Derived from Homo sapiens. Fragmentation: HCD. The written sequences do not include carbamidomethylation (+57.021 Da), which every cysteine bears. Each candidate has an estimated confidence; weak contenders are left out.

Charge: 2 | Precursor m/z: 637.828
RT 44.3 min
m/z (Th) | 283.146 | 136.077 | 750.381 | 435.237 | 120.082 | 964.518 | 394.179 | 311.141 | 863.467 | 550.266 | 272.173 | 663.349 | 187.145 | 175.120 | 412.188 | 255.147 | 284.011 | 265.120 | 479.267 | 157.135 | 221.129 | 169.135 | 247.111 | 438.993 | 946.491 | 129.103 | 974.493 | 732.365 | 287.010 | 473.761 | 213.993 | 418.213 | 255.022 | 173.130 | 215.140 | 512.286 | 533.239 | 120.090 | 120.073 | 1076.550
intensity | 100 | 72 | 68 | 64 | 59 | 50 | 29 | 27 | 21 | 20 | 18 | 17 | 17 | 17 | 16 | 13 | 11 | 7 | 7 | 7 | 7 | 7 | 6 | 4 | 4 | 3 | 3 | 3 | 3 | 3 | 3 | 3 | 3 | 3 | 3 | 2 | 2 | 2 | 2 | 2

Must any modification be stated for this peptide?
The answer is no.

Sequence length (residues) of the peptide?
Residue count: 10.

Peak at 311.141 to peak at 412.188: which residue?
Gap 101.047: threonine (T), residue mass 101.048.

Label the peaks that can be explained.
120.082 (Imm-F), 136.077 (Imm-Y), 175.120 (y(1)), 187.145 (int(TL-28)), 215.140 (int(TL)), 247.111 (int(YT-18)), 255.147 (y(2)-17), 265.120 (int(YT)), 272.173 (y(2)), 283.146 (a(2)), 311.141 (b(2)), 394.179 (b(3)-18), 412.188 (b(3)), 418.213 (y(3)-17), 435.237 (y(3)), 473.761 (y(8)-18^2+), 533.239 (y(4)-17), 550.266 (y(4)), 663.349 (y(5)), 732.365 (y(6)-18), 750.381 (y(6)), 863.467 (y(7)), 964.518 (y(8))

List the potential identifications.
1) FYTLSIDYPR (0.99)

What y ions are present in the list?
y1, y2, y3, y4, y5, y6, y7 and y8.

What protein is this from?
Probable inactive ribonuclease-like protein 13 (RNASE13, Q5GAN3), residues 32 to 41.

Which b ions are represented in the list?
b2 and b3.

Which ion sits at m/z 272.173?
m/z 272.173 is assigned as y(2), that is, the last 2 residues (PR), charge 1+.